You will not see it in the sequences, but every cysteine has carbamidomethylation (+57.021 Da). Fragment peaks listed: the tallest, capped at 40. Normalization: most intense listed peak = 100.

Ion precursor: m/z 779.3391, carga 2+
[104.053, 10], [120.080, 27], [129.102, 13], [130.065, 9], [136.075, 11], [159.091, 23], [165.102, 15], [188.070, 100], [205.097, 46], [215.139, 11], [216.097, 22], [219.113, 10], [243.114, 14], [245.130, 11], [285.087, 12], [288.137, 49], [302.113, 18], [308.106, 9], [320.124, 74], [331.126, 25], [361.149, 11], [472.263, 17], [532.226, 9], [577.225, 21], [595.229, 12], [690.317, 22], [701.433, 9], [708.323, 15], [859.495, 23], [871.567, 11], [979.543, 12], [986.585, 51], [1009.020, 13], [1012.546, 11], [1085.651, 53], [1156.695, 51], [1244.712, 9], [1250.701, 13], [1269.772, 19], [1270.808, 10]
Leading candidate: DTNYTLNTDSLDW 0.90
Chemical formula: C67H96N16O27
Calculated mass: 1556.6631 Da
Error: +0.4 ppm
Explained intensity: 30%
Backbone bonds with an ion: 5 of 12
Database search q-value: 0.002
Organism: Homo sapiens
Precursor neutral mass: 1556.664 Da
Order not fixed by the main ion series: D1-N3, Y4-T5, N7-L11
Fragment annotation:
[104.053, 10] [?], [120.080, 27] [?], [129.102, 13] [?], [130.065, 9] [?], [136.075, 11] [Imm-Y], [159.091, 23] [Imm-W], [165.102, 15] [?], [188.070, 100] [?], [205.097, 46] [y(1)], [215.139, 11] [?], [216.097, 22] [?], [219.113, 10] [?], [243.114, 14] [?], [245.130, 11] [?], [285.087, 12] [?], [288.137, 49] [?], [302.113, 18] [y(2)-H2O], [308.106, 9] [?], [320.124, 74] [y(2)], [331.126, 25] [b(3)], [361.149, 11] [?], [472.263, 17] [?], [532.226, 9] [?], [577.225, 21] [b(5)-H2O], [595.229, 12] [b(5)], [690.317, 22] [b(6)-H2O], [701.433, 9] [?], [708.323, 15] [b(6)], [859.495, 23] [?], [871.567, 11] [?], [979.543, 12] [?], [986.585, 51] [?], [1009.020, 13] [?], [1012.546, 11] [?], [1085.651, 53] [?], [1156.695, 51] [?], [1244.712, 9] [?], [1250.701, 13] [?], [1269.772, 19] [?], [1270.808, 10] [?]

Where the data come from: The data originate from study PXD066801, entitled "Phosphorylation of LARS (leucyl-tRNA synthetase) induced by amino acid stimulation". This sample is of Homo sapiens origin. Conditions of this sample: strain: HEK293T; material: cells; genotype: overexpression of FLAG-tagged LARS; extract: anti-FLAG affinity purification, in-gel digest of LARS band. The digest was prepared with trypsin. The experiment used Orbitrap Eclipse as its mass spectrometer.